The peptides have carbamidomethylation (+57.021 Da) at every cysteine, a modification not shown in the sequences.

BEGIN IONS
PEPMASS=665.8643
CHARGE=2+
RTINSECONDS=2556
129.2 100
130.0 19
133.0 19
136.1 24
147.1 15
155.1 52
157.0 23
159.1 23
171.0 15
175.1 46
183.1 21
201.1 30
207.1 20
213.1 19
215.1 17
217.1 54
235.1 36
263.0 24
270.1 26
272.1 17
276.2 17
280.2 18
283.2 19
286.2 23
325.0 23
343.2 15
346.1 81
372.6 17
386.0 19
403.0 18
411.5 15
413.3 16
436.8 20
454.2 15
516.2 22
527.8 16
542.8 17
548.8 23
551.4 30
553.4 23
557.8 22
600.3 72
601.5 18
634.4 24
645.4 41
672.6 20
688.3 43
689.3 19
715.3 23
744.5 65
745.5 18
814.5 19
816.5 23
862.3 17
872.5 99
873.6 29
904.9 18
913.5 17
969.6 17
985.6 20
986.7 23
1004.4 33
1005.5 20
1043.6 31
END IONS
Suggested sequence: TDEIKVEVLER
ID confidence: 99%
Molecular formula: C57H99N15O21
Calculated mass: 1329.7140 Da
Backbone bonds with an ion: 7 of 10
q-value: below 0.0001
Source protein: Polyribonucleotide nucleotidyltransferase (pnp, A0QVQ5)
Position in protein: 303-313
Species: Mycolicibacterium smegmatis
Observed mass: 1329.714 Da
Order taken from the database: T1-D2, V8-E10
Peaks accounted for:
* 175.1 = y(1)+
* 217.1 = b(2)+
* 286.2 = y(2)-H2O+
* 346.1 = b(3)+
* 436.8 = y(7)++
* 516.2 = y(4)+
* 645.4 = y(5)+
* 744.5 = y(6)+
* 745.5 = y(6)+ 13C
* 872.5 = y(7)+
* 873.6 = y(7)+ 13C
* 985.6 = y(8)+

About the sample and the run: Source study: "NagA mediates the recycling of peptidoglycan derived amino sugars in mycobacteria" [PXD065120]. Sample: Mycolicibacterium smegmatis. Proteins were proteolysed with trypsin. Acquisition instrument: Orbitrap Fusion. Low-resolution MS/MS; allow 0.5 m/z on fragment masses.